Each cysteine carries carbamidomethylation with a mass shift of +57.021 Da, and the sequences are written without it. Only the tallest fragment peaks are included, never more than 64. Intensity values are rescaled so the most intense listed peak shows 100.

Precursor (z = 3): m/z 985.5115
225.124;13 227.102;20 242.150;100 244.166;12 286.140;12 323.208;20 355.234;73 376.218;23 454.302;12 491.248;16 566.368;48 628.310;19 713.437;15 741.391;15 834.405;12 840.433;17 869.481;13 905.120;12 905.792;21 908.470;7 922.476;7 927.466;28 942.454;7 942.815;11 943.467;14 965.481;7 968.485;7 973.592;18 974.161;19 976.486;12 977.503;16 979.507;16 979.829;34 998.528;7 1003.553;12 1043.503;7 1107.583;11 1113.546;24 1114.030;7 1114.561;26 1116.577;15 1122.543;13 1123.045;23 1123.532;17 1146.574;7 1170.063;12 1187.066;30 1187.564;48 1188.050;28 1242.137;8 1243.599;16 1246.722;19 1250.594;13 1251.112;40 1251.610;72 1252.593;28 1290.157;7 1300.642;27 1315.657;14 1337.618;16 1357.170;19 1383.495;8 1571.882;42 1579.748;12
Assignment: LQLVKEEYITSALESTEEKLHDAASK with a sodium ion in place of a proton (+21.982 Da); the site is not settled
Probability correct: 90%
Other candidates: none
Protein match: Kinesin-like protein KIF11 (KIF11, P52732)
Peak identities:
- y4, 376.218
- y5, 491.248
- y6, 628.310
- y7, 741.391
- y8, 869.481
- y9, 998.528
- y11, 1250.594
- y12, 1337.618
- y14, 1579.748
- y18++, 976.486
- y20++, 1122.543
- y21++, 1187.066
- y22++, 1251.112
- y23++, 1300.642
- y24++, 1357.170
- y24+++, 905.120
- b2, 242.150
- b3, 355.234
- b4, 454.302
- b8, 1003.553
- b18++, 1043.503
- b19++, 1107.583
- b22++, 1290.157
- y20-H2O++, 1113.546
- y20-NH3++, 1114.030
- b2-NH3, 225.124
- precursor-H2O+++, 979.507
- precursor-NH3+++, 979.829
- y20++ M+1, 1123.045
- y21++ M+1, 1187.564
- y22++ M+1, 1251.610

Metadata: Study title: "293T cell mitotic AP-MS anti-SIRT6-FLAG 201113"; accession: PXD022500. Sample species: Homo sapiens. Conditions of this sample: strain: HEK293T; material: cells; treatment: paclitaxel (mitotic arrest); time: mitosis; medium: DMEM with 10% fetal bovine serum; extract: anti-FLAG immunoprecipitation, in-gel digest. The digestion used trypsin. Instrument: Q Exactive HF; fragmentation: HCD.